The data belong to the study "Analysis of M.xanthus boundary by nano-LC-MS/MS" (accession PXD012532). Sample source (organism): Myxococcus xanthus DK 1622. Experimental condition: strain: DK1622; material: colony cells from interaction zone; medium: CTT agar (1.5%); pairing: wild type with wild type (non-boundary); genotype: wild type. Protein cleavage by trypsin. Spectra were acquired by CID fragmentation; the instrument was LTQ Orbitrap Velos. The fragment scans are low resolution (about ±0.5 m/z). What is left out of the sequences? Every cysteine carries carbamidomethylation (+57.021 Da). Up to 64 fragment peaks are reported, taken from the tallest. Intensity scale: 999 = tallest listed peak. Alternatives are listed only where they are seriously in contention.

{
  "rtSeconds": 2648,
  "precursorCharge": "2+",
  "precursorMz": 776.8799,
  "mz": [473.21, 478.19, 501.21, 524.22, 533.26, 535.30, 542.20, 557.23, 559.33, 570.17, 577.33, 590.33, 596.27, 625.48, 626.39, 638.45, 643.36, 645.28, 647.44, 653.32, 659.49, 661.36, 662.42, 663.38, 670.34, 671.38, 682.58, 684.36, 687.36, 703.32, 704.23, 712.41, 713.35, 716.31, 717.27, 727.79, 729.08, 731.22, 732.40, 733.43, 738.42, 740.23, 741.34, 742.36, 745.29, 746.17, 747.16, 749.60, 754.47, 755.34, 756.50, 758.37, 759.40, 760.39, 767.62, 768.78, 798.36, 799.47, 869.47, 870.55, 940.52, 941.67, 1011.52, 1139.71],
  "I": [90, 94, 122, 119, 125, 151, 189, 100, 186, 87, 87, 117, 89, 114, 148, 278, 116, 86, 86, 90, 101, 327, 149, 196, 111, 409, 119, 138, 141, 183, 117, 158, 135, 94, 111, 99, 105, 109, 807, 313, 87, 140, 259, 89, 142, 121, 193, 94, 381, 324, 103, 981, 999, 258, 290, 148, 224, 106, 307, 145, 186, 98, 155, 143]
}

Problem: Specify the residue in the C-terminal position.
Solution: It is arginine (R).

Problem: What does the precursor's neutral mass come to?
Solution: 1551.745 Da, obtained as 2 × (m/z − 1.00728).

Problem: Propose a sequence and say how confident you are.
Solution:
1. ANVEGAAAAHAASEAGR: 0.99

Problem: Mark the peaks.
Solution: 590.33 -> y6 | 661.36 -> y7 +A | 798.36 -> y8 +H | 869.47 -> y9 +A | 940.52 -> y10 +A | 1011.52 -> y11 +A | 1139.71 -> y13 +GA | 741.34 -> y16²⁺ +NVE | 542.20 -> b6 | 684.36 -> b8 +AA | 643.36 -> y7-H2O | 524.22 -> b6-H2O | 596.27 -> b7-NH3 | 738.42 -> b9-NH3 | 662.42 -> y7 13C | 799.47 -> y8 13C | 870.55 -> y9 13C | 941.67 -> y10 13C

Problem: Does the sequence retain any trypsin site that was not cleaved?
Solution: It has none.

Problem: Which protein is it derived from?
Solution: Efflux transporter, HAE1 family, MFP subunit (MXAN_0091, Q1DG49), residues 100 to 116.

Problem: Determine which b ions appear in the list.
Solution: b6 and b8.

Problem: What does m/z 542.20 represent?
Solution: Peak m/z 542.20 -> b6: the first 6 residues (ANVEGA), charge 1+.